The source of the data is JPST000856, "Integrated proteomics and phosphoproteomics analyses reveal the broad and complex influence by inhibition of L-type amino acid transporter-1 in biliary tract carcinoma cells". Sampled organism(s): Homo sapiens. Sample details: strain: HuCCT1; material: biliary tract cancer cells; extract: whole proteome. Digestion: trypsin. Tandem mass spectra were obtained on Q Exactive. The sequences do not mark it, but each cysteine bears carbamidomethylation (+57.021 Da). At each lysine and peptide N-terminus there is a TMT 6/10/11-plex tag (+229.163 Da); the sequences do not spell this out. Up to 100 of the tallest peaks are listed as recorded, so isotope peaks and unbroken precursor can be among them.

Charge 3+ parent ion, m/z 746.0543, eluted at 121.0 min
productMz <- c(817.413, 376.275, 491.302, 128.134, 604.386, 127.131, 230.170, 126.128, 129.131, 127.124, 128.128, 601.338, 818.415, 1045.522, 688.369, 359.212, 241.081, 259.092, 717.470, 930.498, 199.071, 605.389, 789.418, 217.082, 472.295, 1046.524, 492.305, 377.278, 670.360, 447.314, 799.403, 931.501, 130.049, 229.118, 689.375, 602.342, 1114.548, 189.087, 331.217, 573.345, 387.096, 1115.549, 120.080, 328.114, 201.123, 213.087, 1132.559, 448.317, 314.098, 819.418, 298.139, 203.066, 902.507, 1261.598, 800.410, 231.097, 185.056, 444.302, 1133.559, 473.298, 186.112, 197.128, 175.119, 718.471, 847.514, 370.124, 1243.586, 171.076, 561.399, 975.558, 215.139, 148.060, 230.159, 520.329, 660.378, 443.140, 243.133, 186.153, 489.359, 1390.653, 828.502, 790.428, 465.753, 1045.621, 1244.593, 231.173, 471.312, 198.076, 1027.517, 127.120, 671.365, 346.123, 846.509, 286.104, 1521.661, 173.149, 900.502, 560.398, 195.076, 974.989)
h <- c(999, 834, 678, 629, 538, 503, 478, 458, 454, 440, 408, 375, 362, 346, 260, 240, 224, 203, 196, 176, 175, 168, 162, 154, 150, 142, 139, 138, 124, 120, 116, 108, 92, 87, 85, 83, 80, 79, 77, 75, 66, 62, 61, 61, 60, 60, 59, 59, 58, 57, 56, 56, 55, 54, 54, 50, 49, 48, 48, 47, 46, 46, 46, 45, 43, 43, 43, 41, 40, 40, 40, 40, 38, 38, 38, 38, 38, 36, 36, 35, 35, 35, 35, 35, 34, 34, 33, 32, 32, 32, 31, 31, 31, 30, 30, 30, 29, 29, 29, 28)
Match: EIESEIDSEEELIN(+0.98)K (confident)
Modified residues: deamidation on N14; Molecular formula: C90[13C]8H160N18[15N]2O38; Monoisotopic mass: 2235.1411 Da; Precursor error: -0.0 ppm; Explained intensity: 89%; Bond coverage: 14 of 14; Protein match: DNA replication licensing factor MCM6 (MCM6, Q14566); Protein positions: 755-769; Observed mass: 2235.141 Da
Interpreted peaks:
376.28: y1
491.30: y2
604.39: y3
717.47: y4
846.51: y5
975.56: y6
359.21: b1
472.30: b2
601.34: b3
688.37: b4
817.41: b5
930.50: b6
1045.52: b7
1132.56: b8
1261.60: b9
828.50: y5-18
670.36: b4-18
799.40: b5-18
1027.52: b7-18
1114.55: b8-18
1243.59: b9-18
331.22: a1
444.30: a2
573.35: a3
660.38: a4
789.42: a5
902.51: a6
185.06: int. DS-18
189.09: int. ES-28
199.07: int. ES-18
201.12: int. ID-28
203.07: int. DS
215.14: int. IE-28
217.08: int. ES
229.12: int. ID
231.10: int. EE-28
241.08: int. EE-18
243.13: int. IE
259.09: int. EE
328.11: int. ESE-18
346.12: int. ESE
230.17: cleaved tag
126.13: tag reporter
127.12: tag reporter
127.12: tag reporter
127.13: tag reporter
128.13: tag reporter
128.13: tag reporter
129.13: tag reporter
231.17: cleaved tag+i
377.28: y1+i
473.30: b2+i
492.31: y2+i
602.34: b3+i
605.39: y3+i
671.37: b4-18+i
689.38: b4+i
718.47: y4+i
790.43: a5+i
800.41: b5-18+i
818.42: b5+i
819.42: b5+2i
931.50: b6+i
1046.52: b7+i
1115.55: b8-18+i
1133.56: b8+i
1244.59: b9-18+i